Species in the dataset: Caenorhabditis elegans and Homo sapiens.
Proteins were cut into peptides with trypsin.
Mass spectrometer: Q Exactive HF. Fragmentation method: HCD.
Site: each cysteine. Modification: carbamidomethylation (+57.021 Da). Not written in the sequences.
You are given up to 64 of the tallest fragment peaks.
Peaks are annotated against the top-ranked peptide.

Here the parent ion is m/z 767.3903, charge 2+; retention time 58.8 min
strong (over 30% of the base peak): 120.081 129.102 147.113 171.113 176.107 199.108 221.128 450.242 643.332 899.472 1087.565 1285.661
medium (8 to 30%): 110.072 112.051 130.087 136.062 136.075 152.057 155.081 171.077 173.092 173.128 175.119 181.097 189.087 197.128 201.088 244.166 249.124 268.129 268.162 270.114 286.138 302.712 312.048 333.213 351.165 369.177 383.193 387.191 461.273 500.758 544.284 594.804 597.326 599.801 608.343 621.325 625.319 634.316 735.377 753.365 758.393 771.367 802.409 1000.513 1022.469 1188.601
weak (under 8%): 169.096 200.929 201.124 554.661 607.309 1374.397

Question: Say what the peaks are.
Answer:
mz,ion
110.072,imm. H
120.081,imm. F
129.102,y1-H2O+
130.087,y1-NH3+
147.113,y1+
155.081,internal PG
171.077,internal TS-H2O
171.113,internal TP-CO
181.097,internal TP-H2O
189.087,internal TS
199.108,internal TP
221.128,a2+
249.124,b2+
268.129,internal PTS-H2O
286.138,internal PTS
333.213,y3+
387.191,internal TPTS
450.242,y8++
461.273,y4+
500.758,y9++
544.284,y10++
594.804,y11++
608.343,y5+
634.316,y12-H2O++
643.332,y12++
758.393,precursor-H2O++
771.367,b8-H2O+
802.409,y7+
899.472,y8+
1000.513,y9+
1087.565,y10+
1188.601,y11+
1285.661,y12+

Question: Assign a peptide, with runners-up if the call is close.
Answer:
#1 FTPTSTPGHFQSVK (high)

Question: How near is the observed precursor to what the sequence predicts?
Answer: m/z calculated: 767.3884. Resulting error: +2.4 ppm.

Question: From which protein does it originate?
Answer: Nicotinic receptor-associated protein 4 (nra-4, H2KYE0, Caenorhabditis elegans), residues 773 to 786.

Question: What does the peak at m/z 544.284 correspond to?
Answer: The ion at m/z 544.284 is y10++, corresponding to the last 10 residues (STPGHFQSVK), charge 2+.

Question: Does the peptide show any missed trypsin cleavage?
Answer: No site was missed.